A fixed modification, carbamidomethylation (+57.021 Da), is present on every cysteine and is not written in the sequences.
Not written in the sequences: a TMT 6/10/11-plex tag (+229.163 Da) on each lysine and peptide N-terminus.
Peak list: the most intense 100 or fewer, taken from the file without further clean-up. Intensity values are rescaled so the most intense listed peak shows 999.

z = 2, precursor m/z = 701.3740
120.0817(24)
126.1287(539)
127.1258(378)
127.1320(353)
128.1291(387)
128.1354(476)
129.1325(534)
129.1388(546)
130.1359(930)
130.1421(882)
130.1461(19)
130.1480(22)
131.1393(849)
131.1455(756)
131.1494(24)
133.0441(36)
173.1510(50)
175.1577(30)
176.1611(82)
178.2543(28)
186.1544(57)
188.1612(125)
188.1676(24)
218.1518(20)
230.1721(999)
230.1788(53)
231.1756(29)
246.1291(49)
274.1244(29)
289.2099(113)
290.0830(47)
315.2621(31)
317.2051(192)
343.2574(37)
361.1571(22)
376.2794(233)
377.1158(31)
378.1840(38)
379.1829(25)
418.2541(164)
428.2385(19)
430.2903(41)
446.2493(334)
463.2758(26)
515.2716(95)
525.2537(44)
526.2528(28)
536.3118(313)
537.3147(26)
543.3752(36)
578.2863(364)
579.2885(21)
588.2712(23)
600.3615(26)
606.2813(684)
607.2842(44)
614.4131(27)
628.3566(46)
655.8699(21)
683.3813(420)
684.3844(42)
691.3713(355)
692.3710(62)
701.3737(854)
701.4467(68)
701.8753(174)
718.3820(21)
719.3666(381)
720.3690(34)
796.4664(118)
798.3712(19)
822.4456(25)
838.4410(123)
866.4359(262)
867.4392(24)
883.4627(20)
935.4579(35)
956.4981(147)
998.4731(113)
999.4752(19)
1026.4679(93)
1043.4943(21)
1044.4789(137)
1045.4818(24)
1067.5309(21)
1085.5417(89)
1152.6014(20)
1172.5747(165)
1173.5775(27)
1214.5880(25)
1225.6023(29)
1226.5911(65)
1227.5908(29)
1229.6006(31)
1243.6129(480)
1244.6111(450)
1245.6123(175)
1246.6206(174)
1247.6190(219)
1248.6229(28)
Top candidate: SECIFCK
Estimated probability: 99%
Modified residues: only the fixed ones
Monoisotopic mass: 1400.7198 Da
Share of listed intensity explained: 81%
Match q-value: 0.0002
Organism: Desulfitobacterium hafniense
Residues the ladder does not order: none
Peak labels: 230.1721 is tag ion, 130.1359 is reporter, 130.1421 is reporter, 701.3737 is precursor 2+, 131.1393 is reporter, 131.1455 is reporter, 606.2813 is b3, 129.1388 is reporter, 126.1287 is reporter, 129.1325 is reporter, 128.1354 is reporter, 683.3813 is y3, 128.1291 is reporter, 719.3666 is b4, 127.1258 is reporter, 578.2863 is a3, 691.3713 is a4, 127.1320 is reporter, 446.2493 is b2, 536.3118 is y2, 866.4359 is b5, 376.2794 is y1, 317.2051 is b1, 701.8753 is precursor 2+ isotope, 418.2541 is a2, 956.4981 is y5, 838.4410 is a5, 796.4664 is y4, 998.4731 is a6, 289.2099 is a1, 1026.4679 is b6, 1085.5417 is y6, 692.3710 is a4 isotope, 246.1291 is CI-CO internal, 290.0830 is EC internal, 607.2842 is b3 isotope, 684.3844 is y3 isotope, 133.0441 is imm. C(cam), 720.3690 is b4 isotope, 231.1756 is tag ion isotope, 274.1244 is CI internal, 537.3147 is y2 isotope, 867.4392 is b5 isotope, 120.0817 is imm. F, 131.1494 is reporter, 588.2712 is b3-H2O, 130.1480 is reporter, 579.2885 is a3 isotope, 1067.5309 is y6-H2O, 999.4752 is a6 isotope, 130.1461 is reporter, 428.2385 is b2-H2O

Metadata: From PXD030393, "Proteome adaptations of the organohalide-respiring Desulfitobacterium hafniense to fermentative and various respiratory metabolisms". The sample was obtained from Desulfitobacterium hafniense DCB-2. Sample conditions: strain: DCB-2; material: cells; extract: OFF-Gel peptide fraction; fraction: 07. Proteins were proteolysed with trypsin. The instrument in this experiment was Orbitrap Fusion Lumos; ions were fragmented by HCD.